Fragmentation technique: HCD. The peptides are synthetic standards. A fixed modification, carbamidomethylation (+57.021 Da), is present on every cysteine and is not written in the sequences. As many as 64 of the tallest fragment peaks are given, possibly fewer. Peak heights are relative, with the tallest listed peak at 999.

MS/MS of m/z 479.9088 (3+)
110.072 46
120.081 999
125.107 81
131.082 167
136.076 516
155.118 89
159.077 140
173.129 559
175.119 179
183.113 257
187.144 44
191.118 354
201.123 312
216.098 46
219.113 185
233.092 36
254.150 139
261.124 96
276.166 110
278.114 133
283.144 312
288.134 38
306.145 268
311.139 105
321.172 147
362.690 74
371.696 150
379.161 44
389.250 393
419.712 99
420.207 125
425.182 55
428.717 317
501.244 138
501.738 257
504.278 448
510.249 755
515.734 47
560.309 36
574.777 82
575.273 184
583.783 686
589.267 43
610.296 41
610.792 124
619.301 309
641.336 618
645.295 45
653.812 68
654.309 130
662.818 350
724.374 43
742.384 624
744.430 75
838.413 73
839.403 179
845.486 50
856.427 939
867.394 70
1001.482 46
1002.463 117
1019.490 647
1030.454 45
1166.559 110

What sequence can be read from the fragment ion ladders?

The neutral mass calculated from the precursor m/z 479.9088 and charge 3+ is 1436.705 Da.

y series (read from the C-terminus; start 19.018, water plus a proton):
y1 175.119: +156.101 = R
y2 276.166: +101.047 = T
y3 389.250: +113.084 = L/I
y4 504.278: +115.028 = D
y5 641.336: +137.058 = H
y6 742.384: +101.048 = T
y7 856.427: +114.043 = N
y8 1019.490: +163.063 = Y
y9 1166.559: +147.069 = F
From the last y ion to the whole peptide (MH+): 271.15 = a gap, not read here

Sequence with mass gaps: <271.15>FYNTHDLTR. L is written for L/I.

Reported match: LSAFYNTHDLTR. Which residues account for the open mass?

271.15: LSA, 271.153 by calculation
Whole peptide: calculated 1436.705 Da, measured 1436.705.

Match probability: 99%
What each peak is: imm H = 110.07; imm F = 120.08; int(SA-CO) = 131.08; imm Y = 136.08; int(SA) = 159.08; a2+ = 173.13; y1+ = 175.12; b2-H2O+ = 183.11; int(AF-CO) = 191.12; b2+ = 201.12; int(NT) = 216.10; int(AF) = 219.11; b3-H2O+ = 254.15; y2+ = 276.17; int(YN) = 278.11; int(FY-CO) = 283.14; int(SAF-H2O) = 288.13; int(SAF) = 306.15; int(FY) = 311.14; y5++ = 321.17; y6-H2O++ = 362.69; y6++ = 371.70; int(YNT) = 379.16; y3+ = 389.25; y7-H2O++ = 419.71; y7-NH3++ = 420.21; int(FYN) = 425.18; y7++ = 428.72; y8-H2O++ = 501.24; y8-NH3++ = 501.74; y4+ = 504.28; y8++ = 510.25; y9-H2O++ = 574.78; y9-NH3++ = 575.27; y9++ = 583.78; y10-H2O++ = 610.30; y10-NH3++ = 610.79; y10++ = 619.30; y5+ = 641.34; y11-H2O++ = 653.81; y11-NH3++ = 654.31; y11++ = 662.82; y6-H2O+ = 724.37; y6+ = 742.38; y7-H2O+ = 838.41; y7-NH3+ = 839.40; y7+ = 856.43; y8-H2O+ = 1001.48; y8-NH3+ = 1002.46; y8+ = 1019.49; y9+ = 1166.56